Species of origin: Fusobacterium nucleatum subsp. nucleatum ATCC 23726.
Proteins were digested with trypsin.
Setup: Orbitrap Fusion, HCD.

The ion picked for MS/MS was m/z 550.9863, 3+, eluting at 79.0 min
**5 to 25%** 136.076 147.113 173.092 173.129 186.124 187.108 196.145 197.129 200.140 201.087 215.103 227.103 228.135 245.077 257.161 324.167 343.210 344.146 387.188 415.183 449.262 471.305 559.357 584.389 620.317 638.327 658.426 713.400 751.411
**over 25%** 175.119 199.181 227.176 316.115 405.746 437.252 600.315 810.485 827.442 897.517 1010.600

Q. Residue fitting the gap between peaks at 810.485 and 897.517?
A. Between the peaks lies a gap of 87.032, matching serine (S), for which the residue mass is 87.032.

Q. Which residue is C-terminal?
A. Arginine [R].

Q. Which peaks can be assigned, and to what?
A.
ion	m/z
y1	175.119
y3	343.210
y4	471.305
y5	584.389
y7	810.485
y7(2+)	405.746
y8	897.517
y8(2+)	449.262
y9	1010.600
b2	227.176
a2	199.181
int AE-28	173.092
int AE	201.087
int DV	215.103
int PE	227.103
int ED	245.077
int AED	316.115
int EDV	344.146
int AEDV	415.183

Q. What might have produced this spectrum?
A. IIAEDVLSPEIKPAR 0.99
Further peaks fit a co-eluting peptide: VSHISNIANIYYVR, 3+, precursor 550.30. Ions: b2 187.108, b3 324.167, b4 437.252, y4 600.315, b6 638.327, y5 713.400, b7 751.411, y6 827.442